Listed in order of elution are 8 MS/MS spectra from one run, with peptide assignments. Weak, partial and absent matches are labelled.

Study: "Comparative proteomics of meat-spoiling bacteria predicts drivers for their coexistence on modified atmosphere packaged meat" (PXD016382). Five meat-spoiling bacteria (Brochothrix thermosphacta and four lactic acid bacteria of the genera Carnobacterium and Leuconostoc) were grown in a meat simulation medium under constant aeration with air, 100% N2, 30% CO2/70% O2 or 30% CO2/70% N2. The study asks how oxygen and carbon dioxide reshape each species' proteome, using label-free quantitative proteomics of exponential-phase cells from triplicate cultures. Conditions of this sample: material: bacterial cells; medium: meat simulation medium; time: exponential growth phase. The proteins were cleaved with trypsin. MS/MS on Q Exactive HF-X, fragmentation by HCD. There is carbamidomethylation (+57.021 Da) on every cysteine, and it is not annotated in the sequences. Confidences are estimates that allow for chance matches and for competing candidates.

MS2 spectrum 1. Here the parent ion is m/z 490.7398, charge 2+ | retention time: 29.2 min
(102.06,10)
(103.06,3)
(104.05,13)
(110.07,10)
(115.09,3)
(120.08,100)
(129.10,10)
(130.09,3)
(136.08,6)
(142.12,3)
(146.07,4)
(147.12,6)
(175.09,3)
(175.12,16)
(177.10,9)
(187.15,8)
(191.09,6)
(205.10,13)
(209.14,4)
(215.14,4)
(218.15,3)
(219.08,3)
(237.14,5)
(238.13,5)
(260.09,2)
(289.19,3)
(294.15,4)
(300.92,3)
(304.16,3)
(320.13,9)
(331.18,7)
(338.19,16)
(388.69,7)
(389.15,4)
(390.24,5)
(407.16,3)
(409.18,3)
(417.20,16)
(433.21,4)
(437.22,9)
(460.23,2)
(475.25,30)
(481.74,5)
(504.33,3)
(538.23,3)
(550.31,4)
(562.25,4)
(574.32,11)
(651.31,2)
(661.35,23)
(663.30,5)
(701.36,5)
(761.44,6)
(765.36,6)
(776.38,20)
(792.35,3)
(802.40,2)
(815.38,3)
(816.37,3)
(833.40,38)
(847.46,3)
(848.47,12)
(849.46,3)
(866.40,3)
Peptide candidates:
- FGDSVHYR [confident, 99%]
Identified fragments: y1 = 175.12, y2 = 338.19, y3 = 475.25, y4 = 574.32, y5 = 661.35, y5^2 = 331.18, y6 = 776.38, y6^2 = 388.69, y7 = 833.40, y7^2 = 417.20, b2 = 205.10, b3 = 320.13, b4 = 407.16, y7-H2O = 815.38, y7-NH3 = 816.37, b4-H2O = 389.15, a2 = 177.10, p-H2O^2 = 481.74, internal-VH-CO = 209.14, internal-VH = 237.14, internal-GDS = 260.09, Imm-H = 110.07, Imm-F = 120.08, Imm-Y = 136.08

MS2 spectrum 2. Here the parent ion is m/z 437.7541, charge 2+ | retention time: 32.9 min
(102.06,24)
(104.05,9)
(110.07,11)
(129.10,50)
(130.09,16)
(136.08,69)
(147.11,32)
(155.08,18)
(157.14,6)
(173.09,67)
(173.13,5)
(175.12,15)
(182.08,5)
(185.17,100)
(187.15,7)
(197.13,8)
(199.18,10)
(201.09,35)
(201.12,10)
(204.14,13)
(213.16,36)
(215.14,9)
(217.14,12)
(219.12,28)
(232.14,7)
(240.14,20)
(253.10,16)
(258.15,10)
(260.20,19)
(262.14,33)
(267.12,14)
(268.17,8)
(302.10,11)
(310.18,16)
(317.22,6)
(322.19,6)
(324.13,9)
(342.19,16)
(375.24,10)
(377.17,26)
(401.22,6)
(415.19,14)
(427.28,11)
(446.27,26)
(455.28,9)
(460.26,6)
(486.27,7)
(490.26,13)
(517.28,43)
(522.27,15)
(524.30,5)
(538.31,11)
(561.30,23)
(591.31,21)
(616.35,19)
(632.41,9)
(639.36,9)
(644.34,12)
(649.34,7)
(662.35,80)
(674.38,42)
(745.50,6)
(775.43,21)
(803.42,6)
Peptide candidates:
- VLATIDDK [confident, 99%]
Identified fragments: y1 = 147.11, y2 = 262.14, y3 = 377.17, y4 = 490.26, y5 = 591.31, y6 = 662.35, y7 = 775.43, b2 = 213.16, y1-H2O = 129.10, y1-NH3 = 130.09, y6-H2O = 644.34, a2 = 185.17
Probable second peptide in the scan: GSLVGVEGR (2+, m/z 437.25): y1 = 175.12, y2 = 232.14, b3 = 258.15, y4 = 460.26, y5 = 517.28, y6 = 616.35

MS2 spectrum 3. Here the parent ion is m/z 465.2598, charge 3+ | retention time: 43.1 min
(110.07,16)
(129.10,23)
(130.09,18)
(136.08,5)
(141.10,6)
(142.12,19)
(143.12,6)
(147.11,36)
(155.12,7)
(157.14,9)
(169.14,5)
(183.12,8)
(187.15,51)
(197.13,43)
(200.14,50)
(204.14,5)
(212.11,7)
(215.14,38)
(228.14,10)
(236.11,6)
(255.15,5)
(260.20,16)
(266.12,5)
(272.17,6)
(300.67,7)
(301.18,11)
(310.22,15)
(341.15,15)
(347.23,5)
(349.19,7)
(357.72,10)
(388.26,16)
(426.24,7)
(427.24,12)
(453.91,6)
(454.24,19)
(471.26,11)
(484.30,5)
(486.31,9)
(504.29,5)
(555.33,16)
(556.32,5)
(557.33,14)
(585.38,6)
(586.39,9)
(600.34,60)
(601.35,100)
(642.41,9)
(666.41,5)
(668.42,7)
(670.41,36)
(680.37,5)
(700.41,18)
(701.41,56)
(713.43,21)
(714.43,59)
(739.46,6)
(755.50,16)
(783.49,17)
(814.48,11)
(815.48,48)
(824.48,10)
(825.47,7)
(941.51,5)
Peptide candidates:
- NPAGLSDALAHVTK [fairly confident, 90%]
Identified fragments: y1 = 147.11, y3 = 347.23, y4 = 484.30, y5 = 555.33, y6 = 668.42, y7 = 739.46, y9 = 941.51, y9^2 = 471.26, y11^2 = 556.32, y13^3 = 427.24, b2 = 212.11, y1-H2O = 129.10, y1-NH3 = 130.09, b3-NH3 = 266.12, a3 = 255.15, Imm-H = 110.07

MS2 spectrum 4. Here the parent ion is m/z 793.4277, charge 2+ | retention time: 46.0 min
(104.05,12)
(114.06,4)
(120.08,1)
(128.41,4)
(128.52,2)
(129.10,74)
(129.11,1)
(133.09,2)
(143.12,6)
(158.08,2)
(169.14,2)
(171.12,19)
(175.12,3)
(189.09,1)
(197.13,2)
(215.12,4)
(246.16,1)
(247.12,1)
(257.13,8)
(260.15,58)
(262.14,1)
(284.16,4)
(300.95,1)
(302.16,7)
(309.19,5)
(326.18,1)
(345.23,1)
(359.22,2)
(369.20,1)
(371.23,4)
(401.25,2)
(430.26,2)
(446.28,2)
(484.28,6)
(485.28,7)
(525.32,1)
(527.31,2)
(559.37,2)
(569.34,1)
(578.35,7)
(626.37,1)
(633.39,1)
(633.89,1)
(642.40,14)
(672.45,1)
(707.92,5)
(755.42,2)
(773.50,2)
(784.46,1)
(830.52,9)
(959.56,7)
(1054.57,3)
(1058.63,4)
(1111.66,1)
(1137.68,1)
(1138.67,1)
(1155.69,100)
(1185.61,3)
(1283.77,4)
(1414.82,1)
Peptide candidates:
- TSLVMGEETIHLAGK [fairly confident, 90%]
Identified fragments: y5 = 525.32, y10 = 1054.57, y11 = 1185.61, b2 = 189.09, b4 = 401.25, y1-H2O = 129.10, y4-NH3 = 371.23, b3-H2O = 284.16, Imm-M = 104.05
Probable second peptide in the scan: AVMKPVEGTILTVAR (2+, m/z 792.97): b2 = 171.12, y1 = 175.12, y2 = 246.16, b3 = 302.16, y3 = 345.23, b4 = 430.26, y4 = 446.28, b5 = 527.31, y5 = 559.37, y6 = 672.45, b7 = 755.42, y7 = 773.50, y8 = 830.52, y10 = 1058.63, y11 = 1155.69

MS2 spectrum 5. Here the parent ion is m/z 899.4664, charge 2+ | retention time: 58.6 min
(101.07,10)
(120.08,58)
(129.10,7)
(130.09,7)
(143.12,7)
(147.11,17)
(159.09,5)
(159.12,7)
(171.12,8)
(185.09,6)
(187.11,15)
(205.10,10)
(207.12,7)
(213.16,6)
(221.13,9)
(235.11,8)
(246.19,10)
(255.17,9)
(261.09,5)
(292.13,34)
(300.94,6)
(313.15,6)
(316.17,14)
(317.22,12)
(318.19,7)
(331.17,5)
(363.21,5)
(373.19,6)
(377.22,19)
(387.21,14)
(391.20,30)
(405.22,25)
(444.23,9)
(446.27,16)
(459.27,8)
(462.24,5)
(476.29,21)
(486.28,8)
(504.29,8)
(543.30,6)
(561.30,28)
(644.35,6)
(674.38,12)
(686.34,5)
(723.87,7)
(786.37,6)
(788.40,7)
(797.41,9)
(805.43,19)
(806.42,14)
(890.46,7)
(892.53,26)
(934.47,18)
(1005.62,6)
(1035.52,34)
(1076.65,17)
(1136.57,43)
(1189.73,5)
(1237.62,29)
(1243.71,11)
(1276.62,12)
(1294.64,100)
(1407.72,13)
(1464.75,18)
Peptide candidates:
- VSFGLGTTTEMIDEAVK [confident, 99%]
Identified fragments: y1 = 147.11, y2 = 246.19, y3 = 317.22, y4 = 446.27, y5 = 561.30, y6 = 674.38, y7 = 805.43, y8 = 934.47, y9 = 1035.52, y10 = 1136.57, y12 = 1294.64, y13 = 1407.72, y14 = 1464.75, y15^2 = 806.42, b2 = 187.11, b4 = 391.20, b5 = 504.29, y1-H2O = 129.10, y1-NH3 = 130.09, y7-NH3 = 788.40, y12-H2O = 1276.62, y14-H2O^2 = 723.87, y15-H2O^2 = 797.41, b3-H2O = 316.17, b4-H2O = 373.19, b5-H2O = 486.28, b6-H2O = 543.30, b7-H2O = 644.35, a2 = 159.12, a4 = 363.21, a5 = 476.29, p-H2O^2 = 890.46, internal-GL-CO = 143.12, internal-GL = 171.12, internal-FG = 205.10, internal-SF-CO = 207.12, internal-SF = 235.11, internal-EM = 261.09, internal-SFG = 292.13, internal-FGL = 318.19, internal-SFGL = 405.22, Imm-F = 120.08

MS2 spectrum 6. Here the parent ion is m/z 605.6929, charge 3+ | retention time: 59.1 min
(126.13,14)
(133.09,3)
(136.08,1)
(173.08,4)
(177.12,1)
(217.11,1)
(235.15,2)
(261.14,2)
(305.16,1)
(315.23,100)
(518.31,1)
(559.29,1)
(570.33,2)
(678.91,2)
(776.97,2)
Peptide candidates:
- YVPVVDEAGKLVGIVTR [tentative, 60%]
- something else [tentative, 40%]
Identified fragments: y13^2 = 678.91, y15^2 = 776.97, a2 = 235.15, Imm-Y = 136.08

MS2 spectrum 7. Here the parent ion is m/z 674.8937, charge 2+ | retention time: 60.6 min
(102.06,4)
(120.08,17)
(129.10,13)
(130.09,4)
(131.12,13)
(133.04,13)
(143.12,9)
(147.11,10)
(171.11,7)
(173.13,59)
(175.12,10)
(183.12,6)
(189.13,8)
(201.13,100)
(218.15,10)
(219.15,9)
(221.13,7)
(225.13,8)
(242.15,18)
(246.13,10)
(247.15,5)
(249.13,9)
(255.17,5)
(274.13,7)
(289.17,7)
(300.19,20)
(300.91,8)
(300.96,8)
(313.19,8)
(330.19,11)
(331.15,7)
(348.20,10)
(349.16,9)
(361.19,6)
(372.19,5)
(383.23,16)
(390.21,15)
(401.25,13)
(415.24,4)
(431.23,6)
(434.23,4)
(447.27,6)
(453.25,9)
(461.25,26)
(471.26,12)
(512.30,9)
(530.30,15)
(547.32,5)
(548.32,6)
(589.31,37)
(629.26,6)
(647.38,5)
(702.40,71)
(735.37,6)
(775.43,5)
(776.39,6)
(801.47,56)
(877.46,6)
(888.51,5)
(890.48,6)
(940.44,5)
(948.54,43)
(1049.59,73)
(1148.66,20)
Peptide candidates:
- SLVTFVLQATNR [confident, 99%]
Identified fragments: y1 = 175.12, y2 = 289.17, y3 = 390.21, y4 = 461.25, y5 = 589.31, y6 = 702.40, y7 = 801.47, y8 = 948.54, y9 = 1049.59, y10 = 1148.66, b2 = 201.13, b3 = 300.19, b4 = 401.25, b5 = 548.32, b6 = 647.38, b2-H2O = 183.12, b4-H2O = 383.23, b5-H2O = 530.30, a2 = 173.13, internal-FV-CO = 219.15, internal-TF-CO = 221.13, internal-LQ = 242.15, internal-FV = 247.15, internal-TF = 249.13, internal-LQA = 313.19, internal-VTF-H2O = 330.19, internal-VTF = 348.20, internal-VTFV = 447.27, Imm-F = 120.08

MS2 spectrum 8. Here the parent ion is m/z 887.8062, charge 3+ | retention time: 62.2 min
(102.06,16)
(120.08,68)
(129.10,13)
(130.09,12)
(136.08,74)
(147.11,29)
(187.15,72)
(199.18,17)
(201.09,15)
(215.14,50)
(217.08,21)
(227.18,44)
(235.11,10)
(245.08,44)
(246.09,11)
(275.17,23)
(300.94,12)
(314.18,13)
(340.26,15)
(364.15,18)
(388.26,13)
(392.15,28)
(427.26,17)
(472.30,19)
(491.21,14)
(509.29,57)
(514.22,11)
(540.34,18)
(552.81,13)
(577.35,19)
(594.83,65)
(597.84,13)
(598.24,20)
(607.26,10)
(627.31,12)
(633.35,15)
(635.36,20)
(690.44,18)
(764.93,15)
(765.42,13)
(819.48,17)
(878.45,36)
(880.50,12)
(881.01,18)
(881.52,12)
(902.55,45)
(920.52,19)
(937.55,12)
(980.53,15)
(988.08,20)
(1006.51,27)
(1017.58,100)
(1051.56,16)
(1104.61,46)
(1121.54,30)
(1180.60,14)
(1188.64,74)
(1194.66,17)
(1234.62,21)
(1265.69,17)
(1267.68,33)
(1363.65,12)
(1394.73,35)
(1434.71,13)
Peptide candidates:
- TLESLLHTGLEAEYSPTEISMLVK [fairly confident, 90%]
Identified fragments: y1 = 147.11, y5 = 577.35, y6 = 690.44, y8 = 920.52, y9 = 1017.58, y9^2 = 509.29, y10 = 1104.61, y10^2 = 552.81, y11 = 1267.68, b2 = 215.14, b11 = 1194.66, b11^2 = 597.84, b12 = 1265.69, b12^2 = 633.35, b13 = 1394.73, y1-H2O = 129.10, y1-NH3 = 130.09, a2 = 187.15, internal-LEA = 314.18, internal-AEY = 364.15, Imm-E = 102.06, Imm-Y = 136.08
Probable second peptide in the scan: ILIAELDGAGADYPLSR (2+, m/z 887.48): b2 = 227.18, b3 = 340.26, y4 = 472.30, b5 = 540.34, y5 = 635.36, y8 = 878.45, y10 = 1006.51, y11 = 1121.54, y12 = 1234.62, y14 = 1434.71